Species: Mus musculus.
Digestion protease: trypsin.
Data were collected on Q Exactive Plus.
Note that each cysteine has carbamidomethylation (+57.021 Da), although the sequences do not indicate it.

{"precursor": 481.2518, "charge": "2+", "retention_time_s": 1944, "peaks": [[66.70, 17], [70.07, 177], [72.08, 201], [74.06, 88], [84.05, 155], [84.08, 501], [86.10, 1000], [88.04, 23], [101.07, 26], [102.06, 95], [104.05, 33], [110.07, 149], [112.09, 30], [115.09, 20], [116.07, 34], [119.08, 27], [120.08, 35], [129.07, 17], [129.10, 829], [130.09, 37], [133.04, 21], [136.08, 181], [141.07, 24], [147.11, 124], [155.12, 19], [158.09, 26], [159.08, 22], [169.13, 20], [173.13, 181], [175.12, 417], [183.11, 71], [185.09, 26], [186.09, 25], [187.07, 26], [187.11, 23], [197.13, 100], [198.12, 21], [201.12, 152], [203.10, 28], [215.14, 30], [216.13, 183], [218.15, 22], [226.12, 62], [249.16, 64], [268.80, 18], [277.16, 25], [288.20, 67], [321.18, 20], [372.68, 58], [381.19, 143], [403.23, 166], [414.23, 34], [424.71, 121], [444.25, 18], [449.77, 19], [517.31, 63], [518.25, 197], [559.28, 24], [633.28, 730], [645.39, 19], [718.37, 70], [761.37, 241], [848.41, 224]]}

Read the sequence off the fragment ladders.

The precursor's neutral mass is 960.489 Da, given m/z 481.2518 and charge 2+.

Reading the y ions from the C-terminus, with water plus a proton (19.018) as the start:
y1 175.12: +156.10 = R
y3 403.23: +228.11 = a gap that fits D + L/I, or E + V, or M + P (order open)
y4 518.25: +115.02 = D
y5 633.28: +115.03 = D
y6 761.37: +128.09 = K
y7 848.41: +87.04 = S
What remains between the final y ion and the whole peptide (MH+)? 113.09 = L/I

b fragments, read from the N-terminus, starting with one proton (1.007):
b2 201.12: +200.11 = a gap that fits L/I + S, or T + V (order open)
b4 444.25: +243.13 = a gap that fits D + K, or R + S (order open)
b5 559.28: +115.03 = D
From the last b ion to the whole peptide (MH+ - H2O): 384.21 = a gap, left open

The steps fix LSKDD[228.11]R, where a mass stands for residues that they leave open. Mass does not tell L from I, so L stands for either.

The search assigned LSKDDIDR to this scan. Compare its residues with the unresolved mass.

228.11 Da is ID, whose residues add up to 228.111.
Its calculated mass is 960.488 Da, and the precursor gives 960.489.

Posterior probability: 0.99
Assignments: 175.12 = y1 +R, 403.23 = y3 +ID, 518.25 = y4 +D, 633.28 = y5 +D, 761.37 = y6 +K, 381.19 = y6^2, 848.41 = y7 +S, 424.71 = y7^2, 201.12 = b2 +LS, 444.25 = b4 +KD, 559.28 = b5 +D, 158.09 = y1-NH3, 372.68 = y6-NH3^2, 183.11 = b2-H2O, 173.13 = a2, 198.12 = internal SK-H2O, 216.13 = internal SK, 84.08 = imm. K-NH3, 86.10 = imm. L/I, 88.04 = imm. D, 112.09 = imm. R-NH3